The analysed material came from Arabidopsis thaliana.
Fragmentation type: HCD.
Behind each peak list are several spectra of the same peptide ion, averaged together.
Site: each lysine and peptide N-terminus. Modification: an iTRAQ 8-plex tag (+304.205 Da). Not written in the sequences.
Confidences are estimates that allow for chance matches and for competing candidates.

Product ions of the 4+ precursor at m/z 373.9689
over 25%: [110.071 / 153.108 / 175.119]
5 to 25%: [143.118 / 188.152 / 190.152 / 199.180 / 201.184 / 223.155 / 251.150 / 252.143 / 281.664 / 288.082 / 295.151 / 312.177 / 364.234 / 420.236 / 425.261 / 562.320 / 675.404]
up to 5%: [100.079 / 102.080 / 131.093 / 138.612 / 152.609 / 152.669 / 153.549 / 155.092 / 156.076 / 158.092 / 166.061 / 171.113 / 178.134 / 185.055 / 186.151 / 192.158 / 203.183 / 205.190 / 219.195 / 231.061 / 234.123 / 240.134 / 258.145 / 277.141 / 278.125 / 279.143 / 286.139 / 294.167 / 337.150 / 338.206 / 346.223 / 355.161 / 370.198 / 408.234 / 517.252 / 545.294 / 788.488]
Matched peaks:
| m/z | ion |
|---|---|
| 175.119 | y(1) |
| 312.177 | y(2) |
| 425.261 | y(3) |
| 562.320 | y(4) |
| 281.664 | y(4)^2+ |
| 675.404 | y(5) |
| 338.206 | y(5)^2+ |
| 788.488 | y(6) |
| 420.236 | b(1) |
| 158.092 | y(1)-17 |
| 294.167 | y(2)-18 |
| 295.151 | y(2)-17 |
| 408.234 | y(3)-17 |
| 545.294 | y(4)-17 |
| 517.252 | b(2)-18 |
| 286.139 | int. N(deam)GL |
| 364.234 | int. LLH |
| 110.071 | immonium H |
First choice: DN(deam)GLLLHIHR, very strong
Elemental formula: C59[13C]7H109N20[15N]O18 | Calculated mass: 1491.8465 Da | Intensity explained: 43% | Bond coverage: 7 of 9 | Protein's organism: Arabidopsis thaliana | Residues whose order the peaks leave open: N2-L4